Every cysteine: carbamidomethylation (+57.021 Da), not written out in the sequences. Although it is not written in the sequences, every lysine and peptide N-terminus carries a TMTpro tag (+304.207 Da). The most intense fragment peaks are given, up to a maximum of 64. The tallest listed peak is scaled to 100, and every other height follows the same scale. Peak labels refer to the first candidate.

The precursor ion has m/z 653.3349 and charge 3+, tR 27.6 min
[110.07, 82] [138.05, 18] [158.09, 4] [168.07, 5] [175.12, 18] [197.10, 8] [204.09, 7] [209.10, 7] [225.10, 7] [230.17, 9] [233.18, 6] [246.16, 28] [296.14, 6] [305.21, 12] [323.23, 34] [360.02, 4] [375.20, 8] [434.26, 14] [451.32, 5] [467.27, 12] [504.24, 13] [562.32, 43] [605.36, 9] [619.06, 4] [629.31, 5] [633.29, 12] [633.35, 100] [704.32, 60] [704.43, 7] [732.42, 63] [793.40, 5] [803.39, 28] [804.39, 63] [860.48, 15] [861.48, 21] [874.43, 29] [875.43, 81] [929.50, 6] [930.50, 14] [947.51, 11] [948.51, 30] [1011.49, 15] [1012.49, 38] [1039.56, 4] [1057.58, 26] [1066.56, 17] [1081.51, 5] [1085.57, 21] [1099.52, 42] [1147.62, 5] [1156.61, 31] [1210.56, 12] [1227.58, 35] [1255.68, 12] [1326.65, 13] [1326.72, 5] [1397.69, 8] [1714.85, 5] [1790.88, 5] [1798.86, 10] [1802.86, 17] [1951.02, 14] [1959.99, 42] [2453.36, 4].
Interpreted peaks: 175.12 y1, 246.16 y2, 375.20 y3, 504.24 y4, 633.29 y5, 704.32 y6, 803.39 y7, 874.43 y8, 1011.49 y9, 434.26 b1, 562.32 b2, 633.35 b3, 732.42 b4, 860.48 b5, 947.51 b6, 158.09 y1-NH3, 929.50 b6-H2O, 1066.56 b7-H2O, 605.36 a3, 704.43 a4, 197.10 SH-CO internal, 209.10 HA internal, 225.10 SH internal, 296.14 SHA internal, 110.07 Imm-H, 305.21 cleaved tag
Putative IDs:
1. EQAVQSHAVAEEEAR, 99%
Mods: only the fixed ones
Chemical formula: C75[13C]7H133N23[15N]2O30
Theoretical neutral mass: 1956.9826 Da
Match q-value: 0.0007
Protein: MICOS complex subunit Mic60 (Immt, Q3KR86)
Neutral mass: 1956.983 Da
Order not fixed by the main ion series: none

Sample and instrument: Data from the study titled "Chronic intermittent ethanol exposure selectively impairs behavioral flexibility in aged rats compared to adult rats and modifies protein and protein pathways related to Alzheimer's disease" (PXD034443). The sample was obtained from Rattus norvegicus. Recorded for this sample: material: hippocampus; time: aged (70 weeks old at start); tmt mix: ethanol gavage and water gavage rats; fraction: 2. The proteins underwent trypsin digestion. Mass spectrometer used: Q Exactive HF.